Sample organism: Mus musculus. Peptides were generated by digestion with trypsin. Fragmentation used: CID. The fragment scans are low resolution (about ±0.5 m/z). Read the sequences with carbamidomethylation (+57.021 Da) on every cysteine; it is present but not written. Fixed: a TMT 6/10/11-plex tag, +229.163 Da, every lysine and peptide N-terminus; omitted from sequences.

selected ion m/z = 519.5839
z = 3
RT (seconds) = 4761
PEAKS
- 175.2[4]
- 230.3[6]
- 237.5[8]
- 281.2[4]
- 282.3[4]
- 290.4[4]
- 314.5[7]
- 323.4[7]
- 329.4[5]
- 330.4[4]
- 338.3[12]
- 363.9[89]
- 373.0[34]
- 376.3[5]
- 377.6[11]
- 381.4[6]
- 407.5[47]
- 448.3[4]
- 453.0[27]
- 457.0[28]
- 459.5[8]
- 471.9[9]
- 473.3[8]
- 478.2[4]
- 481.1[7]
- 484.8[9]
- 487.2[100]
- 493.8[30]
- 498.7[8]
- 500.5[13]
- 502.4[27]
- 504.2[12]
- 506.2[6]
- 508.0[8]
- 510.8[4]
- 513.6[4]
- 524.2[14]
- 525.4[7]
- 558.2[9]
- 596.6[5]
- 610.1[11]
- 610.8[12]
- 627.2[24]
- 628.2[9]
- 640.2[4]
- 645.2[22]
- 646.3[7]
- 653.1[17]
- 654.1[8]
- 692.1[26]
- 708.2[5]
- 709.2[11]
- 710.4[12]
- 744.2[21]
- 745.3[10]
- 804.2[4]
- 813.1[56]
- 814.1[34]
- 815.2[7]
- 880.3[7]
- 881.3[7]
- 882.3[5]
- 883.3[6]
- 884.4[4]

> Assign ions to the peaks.
524.2 = y3 +WYR | 653.1 = y4 +E | 813.1 = y5 +C | 407.5 = y5++ | 457.0 = y6++ +V | 500.5 = y7++ +S | 558.2 = b4 | 645.2 = b5 +S | 744.2 = b6 +V | 373.0 = b6++ | 453.0 = b7++ +C | 610.1 = b9++ +EW | 692.1 = b10++ +Y | 363.9 = b6-H2O++ | 646.3 = b5 M+1 | 654.1 = y4 M+1 | 745.3 = b6 M+1 | 814.1 = y5 M+1

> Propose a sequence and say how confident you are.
{"GGDVSVCEWYR": "secure, 99%"}

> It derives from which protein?
Cytochrome c oxidase subunit 6B1 (Cox6b1, P56391), residues 48 to 58.

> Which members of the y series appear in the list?
y3, y4, y5, y6 and y7.

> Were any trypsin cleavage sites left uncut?
Count: 0.